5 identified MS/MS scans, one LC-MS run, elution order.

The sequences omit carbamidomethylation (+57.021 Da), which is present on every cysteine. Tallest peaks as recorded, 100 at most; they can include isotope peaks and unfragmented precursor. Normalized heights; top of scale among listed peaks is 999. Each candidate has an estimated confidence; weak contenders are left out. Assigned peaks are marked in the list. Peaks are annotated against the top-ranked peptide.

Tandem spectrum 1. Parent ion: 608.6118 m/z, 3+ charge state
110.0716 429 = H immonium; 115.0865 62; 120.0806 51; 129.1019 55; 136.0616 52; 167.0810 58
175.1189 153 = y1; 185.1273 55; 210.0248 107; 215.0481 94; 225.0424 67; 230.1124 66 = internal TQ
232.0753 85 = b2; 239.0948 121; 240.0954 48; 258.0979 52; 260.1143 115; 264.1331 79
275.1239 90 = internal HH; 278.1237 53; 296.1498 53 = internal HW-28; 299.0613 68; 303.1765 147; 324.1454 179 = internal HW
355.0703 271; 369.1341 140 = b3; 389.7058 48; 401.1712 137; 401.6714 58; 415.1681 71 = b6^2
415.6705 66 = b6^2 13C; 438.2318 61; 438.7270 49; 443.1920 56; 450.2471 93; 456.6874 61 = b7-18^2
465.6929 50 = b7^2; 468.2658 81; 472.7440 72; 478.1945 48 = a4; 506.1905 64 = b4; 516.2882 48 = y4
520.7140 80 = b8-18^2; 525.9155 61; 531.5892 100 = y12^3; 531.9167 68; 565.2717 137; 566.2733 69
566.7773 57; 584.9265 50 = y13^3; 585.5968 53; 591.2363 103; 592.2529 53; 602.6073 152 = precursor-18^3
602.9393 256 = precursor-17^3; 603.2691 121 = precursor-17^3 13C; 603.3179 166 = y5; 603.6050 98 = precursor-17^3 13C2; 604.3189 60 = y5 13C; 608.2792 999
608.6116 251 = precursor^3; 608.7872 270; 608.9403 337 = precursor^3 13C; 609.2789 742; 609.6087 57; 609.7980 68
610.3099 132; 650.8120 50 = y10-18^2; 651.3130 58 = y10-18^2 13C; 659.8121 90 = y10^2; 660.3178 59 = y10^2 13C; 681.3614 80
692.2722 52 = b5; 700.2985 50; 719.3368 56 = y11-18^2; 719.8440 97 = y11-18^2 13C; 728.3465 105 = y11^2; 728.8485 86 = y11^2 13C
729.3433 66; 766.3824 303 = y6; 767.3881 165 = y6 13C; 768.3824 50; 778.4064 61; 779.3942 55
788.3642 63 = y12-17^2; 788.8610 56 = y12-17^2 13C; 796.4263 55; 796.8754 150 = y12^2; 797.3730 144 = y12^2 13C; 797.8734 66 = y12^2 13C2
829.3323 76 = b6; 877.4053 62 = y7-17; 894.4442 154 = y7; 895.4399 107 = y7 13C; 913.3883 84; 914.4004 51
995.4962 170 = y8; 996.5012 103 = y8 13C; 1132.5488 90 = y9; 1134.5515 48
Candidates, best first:
1. ACHHWHTQYSNNIR (0.99)

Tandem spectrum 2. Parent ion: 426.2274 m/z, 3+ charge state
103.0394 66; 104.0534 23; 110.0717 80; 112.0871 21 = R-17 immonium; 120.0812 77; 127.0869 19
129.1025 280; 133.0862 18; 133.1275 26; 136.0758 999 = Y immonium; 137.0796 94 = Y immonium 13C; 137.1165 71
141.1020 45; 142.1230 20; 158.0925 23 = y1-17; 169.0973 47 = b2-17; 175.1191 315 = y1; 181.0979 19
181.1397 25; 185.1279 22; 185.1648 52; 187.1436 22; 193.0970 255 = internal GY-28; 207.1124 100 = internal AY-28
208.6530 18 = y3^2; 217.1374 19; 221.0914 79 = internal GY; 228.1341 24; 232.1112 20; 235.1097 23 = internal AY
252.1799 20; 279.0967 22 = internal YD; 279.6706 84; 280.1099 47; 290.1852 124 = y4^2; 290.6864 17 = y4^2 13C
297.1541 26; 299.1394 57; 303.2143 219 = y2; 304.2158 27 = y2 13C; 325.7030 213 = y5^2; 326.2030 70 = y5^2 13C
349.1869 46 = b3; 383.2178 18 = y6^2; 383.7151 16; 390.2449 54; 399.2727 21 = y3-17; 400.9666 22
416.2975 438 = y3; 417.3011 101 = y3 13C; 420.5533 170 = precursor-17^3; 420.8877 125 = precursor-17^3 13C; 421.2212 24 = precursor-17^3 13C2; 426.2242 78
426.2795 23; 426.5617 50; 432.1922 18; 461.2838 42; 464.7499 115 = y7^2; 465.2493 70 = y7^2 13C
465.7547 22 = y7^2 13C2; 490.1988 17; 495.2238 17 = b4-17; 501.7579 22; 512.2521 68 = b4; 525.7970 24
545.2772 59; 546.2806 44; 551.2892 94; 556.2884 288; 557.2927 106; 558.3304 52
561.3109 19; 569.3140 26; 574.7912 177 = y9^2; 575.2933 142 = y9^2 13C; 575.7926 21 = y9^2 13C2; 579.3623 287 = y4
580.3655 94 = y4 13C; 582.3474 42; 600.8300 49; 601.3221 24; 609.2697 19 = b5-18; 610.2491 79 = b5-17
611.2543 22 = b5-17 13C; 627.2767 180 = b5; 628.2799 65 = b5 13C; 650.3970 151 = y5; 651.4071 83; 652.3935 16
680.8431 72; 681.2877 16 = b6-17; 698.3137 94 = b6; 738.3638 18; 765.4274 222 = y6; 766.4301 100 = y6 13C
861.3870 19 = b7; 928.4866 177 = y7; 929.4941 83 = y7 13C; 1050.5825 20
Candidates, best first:
1. KGYYDAYLKR (0.99)

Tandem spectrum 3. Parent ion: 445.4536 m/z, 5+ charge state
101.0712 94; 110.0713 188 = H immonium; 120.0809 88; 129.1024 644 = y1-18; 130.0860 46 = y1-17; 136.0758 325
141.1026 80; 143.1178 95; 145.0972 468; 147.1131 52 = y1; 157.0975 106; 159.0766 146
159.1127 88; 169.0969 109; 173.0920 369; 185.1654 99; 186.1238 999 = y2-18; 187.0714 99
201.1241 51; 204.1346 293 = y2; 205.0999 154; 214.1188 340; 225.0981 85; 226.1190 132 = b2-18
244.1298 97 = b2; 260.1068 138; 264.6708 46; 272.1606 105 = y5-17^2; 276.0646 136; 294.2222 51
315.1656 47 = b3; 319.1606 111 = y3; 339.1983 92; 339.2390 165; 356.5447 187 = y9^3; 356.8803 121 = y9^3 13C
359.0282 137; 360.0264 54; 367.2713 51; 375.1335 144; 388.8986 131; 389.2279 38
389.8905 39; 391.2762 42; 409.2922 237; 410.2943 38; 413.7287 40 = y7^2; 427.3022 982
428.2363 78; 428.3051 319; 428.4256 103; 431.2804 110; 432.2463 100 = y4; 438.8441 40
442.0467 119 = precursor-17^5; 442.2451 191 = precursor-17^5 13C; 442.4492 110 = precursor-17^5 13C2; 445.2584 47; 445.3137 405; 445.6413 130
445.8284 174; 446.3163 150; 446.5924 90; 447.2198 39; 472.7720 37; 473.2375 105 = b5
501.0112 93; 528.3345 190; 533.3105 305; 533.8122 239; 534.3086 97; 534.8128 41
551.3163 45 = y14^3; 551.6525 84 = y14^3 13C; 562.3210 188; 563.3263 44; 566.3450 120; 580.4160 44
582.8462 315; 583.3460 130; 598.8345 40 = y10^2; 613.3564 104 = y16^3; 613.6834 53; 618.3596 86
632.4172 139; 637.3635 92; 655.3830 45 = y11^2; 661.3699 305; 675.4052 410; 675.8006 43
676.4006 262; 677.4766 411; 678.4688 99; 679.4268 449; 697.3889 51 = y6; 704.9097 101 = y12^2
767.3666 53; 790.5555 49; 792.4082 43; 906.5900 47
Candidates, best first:
1. KDAASVDKVLELKEHKLDGK (0.99)

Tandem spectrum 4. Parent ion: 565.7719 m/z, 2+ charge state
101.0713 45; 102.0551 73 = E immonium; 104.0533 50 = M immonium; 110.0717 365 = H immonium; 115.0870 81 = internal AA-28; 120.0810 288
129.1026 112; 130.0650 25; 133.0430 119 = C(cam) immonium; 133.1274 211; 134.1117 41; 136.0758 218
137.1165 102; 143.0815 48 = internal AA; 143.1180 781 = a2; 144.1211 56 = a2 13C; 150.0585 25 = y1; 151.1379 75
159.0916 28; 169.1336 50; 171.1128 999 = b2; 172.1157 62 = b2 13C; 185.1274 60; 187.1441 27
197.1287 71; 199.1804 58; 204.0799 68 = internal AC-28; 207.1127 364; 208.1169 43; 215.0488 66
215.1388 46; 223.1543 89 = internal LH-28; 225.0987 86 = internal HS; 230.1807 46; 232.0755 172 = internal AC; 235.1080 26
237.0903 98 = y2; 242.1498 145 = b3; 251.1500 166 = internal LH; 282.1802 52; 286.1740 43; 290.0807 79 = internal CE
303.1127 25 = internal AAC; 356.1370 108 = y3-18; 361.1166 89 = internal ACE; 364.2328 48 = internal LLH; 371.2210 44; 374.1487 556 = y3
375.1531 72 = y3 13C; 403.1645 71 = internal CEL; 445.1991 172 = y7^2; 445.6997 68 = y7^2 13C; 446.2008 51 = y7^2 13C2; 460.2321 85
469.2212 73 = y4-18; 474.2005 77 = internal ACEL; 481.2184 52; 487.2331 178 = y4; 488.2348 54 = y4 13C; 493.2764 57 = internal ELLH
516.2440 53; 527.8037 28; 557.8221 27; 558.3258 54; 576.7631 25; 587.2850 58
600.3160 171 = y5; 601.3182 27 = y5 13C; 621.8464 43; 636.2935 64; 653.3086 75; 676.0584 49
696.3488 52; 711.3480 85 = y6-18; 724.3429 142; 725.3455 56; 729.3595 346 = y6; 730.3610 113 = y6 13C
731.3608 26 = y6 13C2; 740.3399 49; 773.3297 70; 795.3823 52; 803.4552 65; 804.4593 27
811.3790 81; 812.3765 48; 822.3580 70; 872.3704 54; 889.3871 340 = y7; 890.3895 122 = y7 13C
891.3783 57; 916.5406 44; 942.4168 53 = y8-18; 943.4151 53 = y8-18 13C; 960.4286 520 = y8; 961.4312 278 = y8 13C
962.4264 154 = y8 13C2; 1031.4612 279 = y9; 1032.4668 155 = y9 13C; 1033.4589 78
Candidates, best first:
1. VAACELLHSM (0.99)

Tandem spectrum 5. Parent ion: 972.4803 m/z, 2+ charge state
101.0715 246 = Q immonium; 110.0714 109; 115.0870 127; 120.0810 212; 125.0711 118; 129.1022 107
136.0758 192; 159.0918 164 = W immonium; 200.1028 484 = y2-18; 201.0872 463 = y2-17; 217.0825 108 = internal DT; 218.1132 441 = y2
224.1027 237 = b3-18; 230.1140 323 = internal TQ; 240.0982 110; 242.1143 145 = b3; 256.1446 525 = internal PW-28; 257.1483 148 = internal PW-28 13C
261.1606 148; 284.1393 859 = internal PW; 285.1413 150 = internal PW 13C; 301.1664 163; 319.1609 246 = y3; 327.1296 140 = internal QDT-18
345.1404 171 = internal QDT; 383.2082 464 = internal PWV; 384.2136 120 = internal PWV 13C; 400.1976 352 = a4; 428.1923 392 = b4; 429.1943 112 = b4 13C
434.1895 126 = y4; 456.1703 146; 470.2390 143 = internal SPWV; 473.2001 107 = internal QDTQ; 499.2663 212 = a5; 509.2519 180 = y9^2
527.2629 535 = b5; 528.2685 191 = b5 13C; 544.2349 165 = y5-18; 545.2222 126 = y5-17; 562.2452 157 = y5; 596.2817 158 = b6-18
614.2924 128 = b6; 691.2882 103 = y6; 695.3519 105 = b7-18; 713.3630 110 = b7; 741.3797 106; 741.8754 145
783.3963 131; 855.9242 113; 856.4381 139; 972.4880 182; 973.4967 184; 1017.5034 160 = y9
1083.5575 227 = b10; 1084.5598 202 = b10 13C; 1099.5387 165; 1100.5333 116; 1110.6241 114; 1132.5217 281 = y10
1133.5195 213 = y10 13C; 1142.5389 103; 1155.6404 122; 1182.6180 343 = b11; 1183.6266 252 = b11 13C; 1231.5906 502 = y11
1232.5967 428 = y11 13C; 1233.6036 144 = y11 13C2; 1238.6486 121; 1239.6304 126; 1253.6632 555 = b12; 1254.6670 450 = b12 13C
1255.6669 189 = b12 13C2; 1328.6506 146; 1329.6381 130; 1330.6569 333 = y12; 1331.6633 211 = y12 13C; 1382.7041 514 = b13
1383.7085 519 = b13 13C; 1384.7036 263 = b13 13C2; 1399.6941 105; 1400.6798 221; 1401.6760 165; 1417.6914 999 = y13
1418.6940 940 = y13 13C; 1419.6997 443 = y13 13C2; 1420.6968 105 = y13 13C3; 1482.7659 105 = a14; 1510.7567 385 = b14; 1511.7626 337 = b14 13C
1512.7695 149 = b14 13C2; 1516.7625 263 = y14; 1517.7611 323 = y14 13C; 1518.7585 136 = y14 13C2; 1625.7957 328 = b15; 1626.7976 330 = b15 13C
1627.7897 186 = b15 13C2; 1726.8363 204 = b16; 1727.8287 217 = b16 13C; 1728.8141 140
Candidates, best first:
1. GSPWVSVVDRVAEQDTQA (0.99)

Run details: The biological material was derived from Homo sapiens. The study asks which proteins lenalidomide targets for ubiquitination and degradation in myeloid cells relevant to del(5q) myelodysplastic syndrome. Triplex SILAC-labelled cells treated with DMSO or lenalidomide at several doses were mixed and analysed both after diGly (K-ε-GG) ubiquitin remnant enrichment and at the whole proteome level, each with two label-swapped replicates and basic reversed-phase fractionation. Precursors were fragmented using HCD.